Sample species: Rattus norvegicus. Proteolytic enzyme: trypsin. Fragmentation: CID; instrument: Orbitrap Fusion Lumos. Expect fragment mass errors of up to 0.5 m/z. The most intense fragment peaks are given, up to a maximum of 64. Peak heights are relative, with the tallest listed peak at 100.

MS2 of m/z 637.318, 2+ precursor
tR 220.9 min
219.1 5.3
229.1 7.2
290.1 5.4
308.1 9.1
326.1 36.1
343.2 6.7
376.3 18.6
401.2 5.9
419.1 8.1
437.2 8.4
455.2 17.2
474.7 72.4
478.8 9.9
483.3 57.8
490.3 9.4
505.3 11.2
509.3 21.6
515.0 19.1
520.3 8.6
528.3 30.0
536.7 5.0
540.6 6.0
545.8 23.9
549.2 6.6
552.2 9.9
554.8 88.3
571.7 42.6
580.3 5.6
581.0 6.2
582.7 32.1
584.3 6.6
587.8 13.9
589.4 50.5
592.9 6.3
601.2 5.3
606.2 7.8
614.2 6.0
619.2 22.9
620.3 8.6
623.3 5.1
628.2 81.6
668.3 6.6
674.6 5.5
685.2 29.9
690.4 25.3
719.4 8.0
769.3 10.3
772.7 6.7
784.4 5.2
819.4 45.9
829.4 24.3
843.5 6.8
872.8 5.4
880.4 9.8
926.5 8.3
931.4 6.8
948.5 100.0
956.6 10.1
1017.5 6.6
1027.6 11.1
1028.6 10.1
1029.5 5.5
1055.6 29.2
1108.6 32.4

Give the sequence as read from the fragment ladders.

The 2+ precursor ion, m/z 637.318, has neutral mass 1272.621 Da.

We read the y series from the C-terminus, starting from water plus a proton (19.018):
y2 326.1: +307.1 = a mass that would fit C(+57.02) + F, or C(+57.02) + M(+15.99)
y3 455.2: +129.1 = E
y4 584.3: +129.1 = E
y5 685.2: +100.9 = T
y6 784.4: +99.2 = V
y7 931.4: +147.0 = F
The gap from the last y ion to the whole peptide (MH+) is 342.2, which corresponds to L/I with the terminal +229.16

b ladder as read from the N-terminus, with a proton (1.007) as the base:
b1 343.2: +342.2 = L/I with the terminal +229.16
b2 490.3: +147.1 = F
b3 589.4: +99.1 = V
b4 690.4: +101.0 = T
b5 819.4: +129.0 = E
b6 948.5: +129.1 = E
b7 1108.6: +160.1 = C(+57.02)
From the end of the b ladder to the whole peptide (MH+, less water): 147.0 = F

For the matched peptide, (tmt)-LFVTEEC(cam)F, the calculated mass is 1272.626 Da. Caveat: nothing in these steps tells L from I.

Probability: 0.99
Fragment annotation: 308.1 y2-H2O, 326.1 y2, 343.2 b1, 437.2 y3-H2O, 455.2 y3, 490.3 b2, 584.3 y4, 589.4 b3, 628.2 parent-H2O++, 685.2 y5, 690.4 b4, 784.4 y6, 819.4 b5, 931.4 y7, 948.5 b6, 1108.6 b7